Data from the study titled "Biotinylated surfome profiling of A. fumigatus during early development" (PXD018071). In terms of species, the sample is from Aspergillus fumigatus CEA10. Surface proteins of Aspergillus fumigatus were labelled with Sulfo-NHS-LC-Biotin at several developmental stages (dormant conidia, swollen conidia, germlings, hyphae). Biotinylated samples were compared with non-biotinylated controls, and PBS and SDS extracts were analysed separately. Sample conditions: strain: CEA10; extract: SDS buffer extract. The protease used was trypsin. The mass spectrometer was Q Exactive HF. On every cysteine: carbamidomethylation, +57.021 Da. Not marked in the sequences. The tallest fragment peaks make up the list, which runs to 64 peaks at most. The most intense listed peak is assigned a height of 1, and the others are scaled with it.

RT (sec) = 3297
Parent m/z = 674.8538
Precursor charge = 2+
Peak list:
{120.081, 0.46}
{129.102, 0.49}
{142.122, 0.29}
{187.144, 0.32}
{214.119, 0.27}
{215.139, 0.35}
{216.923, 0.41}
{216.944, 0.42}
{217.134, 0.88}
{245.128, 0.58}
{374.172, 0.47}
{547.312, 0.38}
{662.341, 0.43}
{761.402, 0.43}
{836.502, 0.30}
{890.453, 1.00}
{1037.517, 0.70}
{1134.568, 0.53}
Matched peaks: 120.081 [F immonium]; 129.102 [y1-18]; 187.144 [a2]; 215.139 [b2]; 217.134 [int PF-28]; 245.128 [int PF]; 374.172 [int PFE]; 547.312 [y5]; 662.341 [y6]; 761.402 [y7]; 890.453 [y8]; 1037.517 [y9]; 1134.568 [y10]
Peptide: ITPFEVDETVAK, very strong
PTMs: none; Chemical formula: C61H97N13O21; Calculated monoisotopic mass: 1347.6922 Da; Precursor mass error: +0.6 ppm; Backbone bonds with an ion: 6 of 11; Stretches of unproven order: I1-T2, E8-K12